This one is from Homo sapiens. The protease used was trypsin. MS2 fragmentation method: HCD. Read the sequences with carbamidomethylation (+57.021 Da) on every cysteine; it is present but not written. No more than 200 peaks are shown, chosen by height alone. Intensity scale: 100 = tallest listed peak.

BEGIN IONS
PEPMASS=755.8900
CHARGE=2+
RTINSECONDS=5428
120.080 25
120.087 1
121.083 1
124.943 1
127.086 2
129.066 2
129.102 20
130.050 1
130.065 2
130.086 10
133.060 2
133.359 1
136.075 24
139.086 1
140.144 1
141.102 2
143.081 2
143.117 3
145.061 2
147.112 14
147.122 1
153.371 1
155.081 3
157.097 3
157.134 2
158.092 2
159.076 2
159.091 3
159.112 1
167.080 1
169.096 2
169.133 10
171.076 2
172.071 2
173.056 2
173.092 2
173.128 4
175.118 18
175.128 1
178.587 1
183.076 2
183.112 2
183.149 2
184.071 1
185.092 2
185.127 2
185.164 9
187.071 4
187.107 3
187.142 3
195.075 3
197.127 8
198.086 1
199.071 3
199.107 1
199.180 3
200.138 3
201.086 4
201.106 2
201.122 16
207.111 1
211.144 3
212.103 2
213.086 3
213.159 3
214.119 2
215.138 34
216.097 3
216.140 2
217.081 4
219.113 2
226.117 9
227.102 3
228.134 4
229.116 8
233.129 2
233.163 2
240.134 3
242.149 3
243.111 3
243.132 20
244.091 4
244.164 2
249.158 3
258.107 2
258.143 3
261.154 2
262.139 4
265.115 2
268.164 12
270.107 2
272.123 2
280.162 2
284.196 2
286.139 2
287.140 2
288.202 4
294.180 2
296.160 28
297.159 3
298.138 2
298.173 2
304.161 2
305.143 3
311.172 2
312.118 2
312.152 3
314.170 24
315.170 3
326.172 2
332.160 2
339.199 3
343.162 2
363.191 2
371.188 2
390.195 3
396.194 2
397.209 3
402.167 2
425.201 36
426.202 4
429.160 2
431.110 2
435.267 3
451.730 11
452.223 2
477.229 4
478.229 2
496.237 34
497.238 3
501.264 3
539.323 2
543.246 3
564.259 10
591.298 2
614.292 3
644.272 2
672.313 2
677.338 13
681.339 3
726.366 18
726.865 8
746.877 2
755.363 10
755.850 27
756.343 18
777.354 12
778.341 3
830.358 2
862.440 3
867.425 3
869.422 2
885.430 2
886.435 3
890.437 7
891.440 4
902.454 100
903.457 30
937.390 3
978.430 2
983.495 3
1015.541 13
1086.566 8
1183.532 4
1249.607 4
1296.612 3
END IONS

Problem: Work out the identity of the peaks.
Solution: GA internal = 129.07, y1-H2O+ = 129.10, y1-NH3+ = 130.09, SG internal = 145.06, y1+ = 147.11, a2+ = 155.08, AL-CO internal = 157.13, AD-CO internal = 159.08, EA-CO internal = 173.09, LS-CO internal = 173.13, b2+ = 183.08, LS-H2O internal = 183.11, LP-CO internal = 183.15, AL internal = 185.13, AD internal = 187.07, SGA-H2O internal = 198.09, EA internal = 201.09, LS internal = 201.12, LP internal = 211.14, LE-CO internal = 215.14, SGA internal = 216.10, LE-CO internal M+1 = 216.14, PQ internal = 226.12, QL internal = 242.15, LE internal = 243.13, GAD internal = 244.09, y2+ = 262.14, a3+ = 268.16, b3+ = 296.16, ALE internal = 314.17, ALE internal M+1 = 315.17, LPQ internal = 339.20, y4+ = 390.20, a4+ = 397.21, b4+ = 425.20, b4+ M+1 = 426.20, y9++ = 451.73, y5+ = 477.23, y5+ M+1 = 478.23, b5+ = 496.24, b5+ M+1 = 497.24, y6+ = 564.26, y7+ = 677.34, parent-H2O++ = 746.88, y9-NH3+ = 885.43, y9+ = 902.45, y9+ M+1 = 903.46, y10+ = 1015.54, y11+ = 1086.57

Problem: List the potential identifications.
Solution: [Gln->pyro-Glu]-QALEALPQLSSGADK (firm, 99%)

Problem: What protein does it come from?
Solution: Exocyst complex component 2 (EXOC2, Q96KP1), residues 879 to 893.

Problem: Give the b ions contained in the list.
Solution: b2, b3, b4 and b5.

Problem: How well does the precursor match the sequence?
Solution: The m/z should be 755.8910 in theory, so the error is -1.3 ppm.

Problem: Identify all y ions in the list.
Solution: y1, y2, y4, y5, y6, y7, y9, y10 and y11.